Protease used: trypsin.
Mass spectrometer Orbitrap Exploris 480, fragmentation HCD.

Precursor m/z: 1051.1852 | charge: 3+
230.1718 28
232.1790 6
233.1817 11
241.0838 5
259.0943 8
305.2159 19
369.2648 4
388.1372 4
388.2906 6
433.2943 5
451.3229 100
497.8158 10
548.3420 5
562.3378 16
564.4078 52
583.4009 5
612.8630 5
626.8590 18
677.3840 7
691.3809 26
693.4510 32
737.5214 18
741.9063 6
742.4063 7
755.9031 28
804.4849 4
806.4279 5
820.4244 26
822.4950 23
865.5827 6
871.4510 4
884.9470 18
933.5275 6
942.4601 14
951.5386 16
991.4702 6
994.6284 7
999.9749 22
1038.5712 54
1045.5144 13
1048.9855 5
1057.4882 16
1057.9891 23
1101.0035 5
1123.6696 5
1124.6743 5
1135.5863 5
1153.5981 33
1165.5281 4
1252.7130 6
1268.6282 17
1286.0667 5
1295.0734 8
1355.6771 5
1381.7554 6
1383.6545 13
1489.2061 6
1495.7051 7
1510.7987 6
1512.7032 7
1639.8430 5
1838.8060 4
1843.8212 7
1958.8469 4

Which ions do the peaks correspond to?
m/z 451.32: y1
m/z 564.41: y2
m/z 693.45: y3
m/z 822.50: y4
m/z 951.54: y5
m/z 1038.57: y6
m/z 1153.60: y7
m/z 1268.63: y8
m/z 1383.65: y9
m/z 1512.70: y10
m/z 737.52: b1
m/z 369.26: b1^2
m/z 865.58: b3
m/z 433.29: b3^2
m/z 994.63: b4
m/z 497.82: b4^2
m/z 1123.67: b5
m/z 562.34: b5^2
m/z 1252.71: b6
m/z 626.86: b6^2
m/z 1381.76: b7
m/z 691.38: b7^2
m/z 1510.80: b8
m/z 755.90: b8^2
m/z 1639.84: b9
m/z 820.42: b9^2
m/z 884.95: b10^2
m/z 942.46: b11^2
m/z 999.97: b12^2
m/z 1057.49: b13^2
m/z 1101.00: b14^2
m/z 1165.53: b15^2
m/z 804.48: y4-H2O
m/z 933.53: y5-H2O
m/z 1135.59: y7-H2O
m/z 991.47: b12-NH3^2
m/z 1286.07: b17-NH3^2
m/z 1045.51: parent-NH3^3
m/z 241.08: internal-EE-H2O
m/z 259.09: internal-EE
m/z 388.14: internal-EEE
m/z 305.22: whole tag
m/z 1057.99: b13^2 M+1
m/z 1124.67: b5 M+1

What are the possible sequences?
1. (tmtpro)-K(tmtpro)GAEEEEEEEDDDSEEEIK(tmtpro) (99%)

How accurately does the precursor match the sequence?
Calculated m/z 1051.1751 implies an error of +9.6 ppm.